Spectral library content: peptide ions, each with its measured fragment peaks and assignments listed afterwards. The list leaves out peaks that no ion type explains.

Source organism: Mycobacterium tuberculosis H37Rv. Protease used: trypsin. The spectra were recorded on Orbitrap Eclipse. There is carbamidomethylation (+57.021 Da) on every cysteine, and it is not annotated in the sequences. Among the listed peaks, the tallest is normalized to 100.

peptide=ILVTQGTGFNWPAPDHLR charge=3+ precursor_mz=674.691
m/z 110.071: 4 (imm. H)
m/z 120.080: 11 (imm. F)
m/z 141.103: 4 (int(PA-CO))
m/z 159.091: 30 (imm. W)
m/z 169.097: 6 (int(PA))
m/z 173.128: 5 (int(VT-CO))
m/z 175.118: 16 (y1)
m/z 185.165: 4 (int(LV-CO))
m/z 199.180: 44 (a2)
m/z 201.123: 9 (int(VT))
m/z 213.159: 5 (int(LV))
m/z 227.175: 37 (b2)
m/z 230.114: 7 (int(TQ))
m/z 288.205: 5 (y2)
m/z 319.176: 9 (y5 2+)
m/z 326.244: 5 (b3)
m/z 403.221: 10 (y7 2+)
m/z 409.284: 4 (b4-H2O)
m/z 425.262: 18 (y3)
m/z 637.343: 35 (y5)
m/z 708.377: 16 (y6)
m/z 734.360: 11 (y13 2+)
m/z 789.889: 13 (y14-NH3 2+)
m/z 805.432: 100 (y7)
m/z 840.387: 4 (y15-NH3 2+)
m/z 848.912: 10 (y15 2+)
m/z 898.445: 7 (y16 2+)
m/z 991.507: 14 (y8)
m/z 1031.561: 5 (b10)
m/z 1105.551: 9 (y9)
m/z 1309.646: 6 (y11)
m/z 1310.650: 7 (y11 13C)
Chance of being right: 99%

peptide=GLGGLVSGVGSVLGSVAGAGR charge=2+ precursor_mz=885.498
m/z 143.118: 5 (a2)
m/z 159.112: 3 (int(VS-CO))
m/z 171.112: 5 (b2)
m/z 175.119: 10 (y1)
m/z 187.107: 9 (int(VS))
m/z 200.102: 5 (int(AGA))
m/z 226.119: 4 (int(VSG-H2O))
m/z 228.134: 7 (b3)
m/z 232.142: 6 (y2)
m/z 244.129: 5 (int(VSG))
m/z 257.161: 5 (a4)
m/z 285.156: 12 (b4)
m/z 299.172: 5 (int(VAGA))
m/z 315.169: 3 (int(GSVA))
m/z 327.205: 5 (int(GGLV))
m/z 360.200: 9 (y4)
m/z 370.245: 24 (a5)
m/z 398.240: 15 (b5)
m/z 431.237: 8 (y5)
m/z 469.314: 15 (a6)
m/z 479.299: 6 (b6-H2O)
m/z 497.310: 10 (b6)
m/z 530.304: 4 (y6)
m/z 617.335: 4 (y7)
m/z 623.350: 4 (b8-H2O)
m/z 674.359: 25 (y8)
m/z 722.419: 5 (b9-H2O)
m/z 787.443: 28 (y9)
m/z 973.549: 14 (y11)
m/z 1013.545: 4 (y12-NH3)
m/z 1030.565: 81 (y12)
m/z 1129.634: 16 (y13)
m/z 1186.654: 46 (y14)
m/z 1256.652: 18 (y15-NH3)
m/z 1273.687: 100 (y15)
m/z 1355.731: 7 (y16-NH3)
m/z 1372.753: 20 (y16)
Chance of being right: 99%